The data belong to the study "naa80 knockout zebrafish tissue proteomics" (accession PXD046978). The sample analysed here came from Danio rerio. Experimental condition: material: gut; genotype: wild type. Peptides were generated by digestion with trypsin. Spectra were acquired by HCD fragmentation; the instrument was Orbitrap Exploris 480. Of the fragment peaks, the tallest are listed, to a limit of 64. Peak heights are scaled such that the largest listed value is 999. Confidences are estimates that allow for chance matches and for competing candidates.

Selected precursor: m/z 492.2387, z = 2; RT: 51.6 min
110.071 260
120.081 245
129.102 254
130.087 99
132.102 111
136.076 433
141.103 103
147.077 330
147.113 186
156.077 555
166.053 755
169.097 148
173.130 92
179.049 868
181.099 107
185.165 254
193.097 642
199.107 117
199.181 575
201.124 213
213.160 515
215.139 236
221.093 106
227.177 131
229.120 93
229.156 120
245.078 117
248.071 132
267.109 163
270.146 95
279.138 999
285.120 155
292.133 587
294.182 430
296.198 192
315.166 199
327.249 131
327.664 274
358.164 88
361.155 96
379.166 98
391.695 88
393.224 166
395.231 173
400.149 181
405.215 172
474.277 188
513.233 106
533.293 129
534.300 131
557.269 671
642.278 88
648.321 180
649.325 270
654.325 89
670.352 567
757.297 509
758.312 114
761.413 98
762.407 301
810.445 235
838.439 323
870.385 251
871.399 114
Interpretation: ILDEIDEH (near certain, 99%)
Formula: C42H66N10O17
Calculated monoisotopic mass: 982.4607 Da
Precursor error: +2.1 ppm
Explained intensity: 18%
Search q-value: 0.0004
From protein: Septin (septin2, F1QQN9)
Protein positions: 203-210
Cleavage: one end was not made by the enzyme
Residues the ladder does not order: none
Labelled peaks:
110.071 260 Imm-H
120.081 245 ?
129.102 254 ?
130.087 99 ?
132.102 111 ?
136.076 433 ?
141.103 103 ?
147.077 330 ?
147.113 186 ?
156.077 555 y1
166.053 755 ?
169.097 148 ?
173.130 92 ?
179.049 868 ?
181.099 107 ?
185.165 254 ?
193.097 642 ?
199.107 117 ?
199.181 575 a2
201.124 213 ?
213.160 515 ?
215.139 236 ?
221.093 106 ?
227.177 131 b2
229.120 93 ?
229.156 120 ?
245.078 117 ?
248.071 132 ?
267.109 163 y2-H2O
270.146 95 ?
279.138 999 ?
285.120 155 y2
292.133 587 ?
294.182 430 ?
296.198 192 ?
315.166 199 ?
327.249 131 ?
327.664 274 ?
358.164 88 ?
361.155 96 ?
379.166 98 ?
391.695 88 ?
393.224 166 ?
395.231 173 ?
400.149 181 y3
405.215 172 ?
474.277 188 ?
513.233 106 y4
533.293 129 ?
534.300 131 ?
557.269 671 ?
642.278 88 y5
648.321 180 ?
649.325 270 ?
654.325 89 ?
670.352 567 ?
757.297 509 y6
758.312 114 ?
761.413 98 ?
762.407 301 ?
810.445 235 ?
838.439 323 ?
870.385 251 y7
871.399 114 ?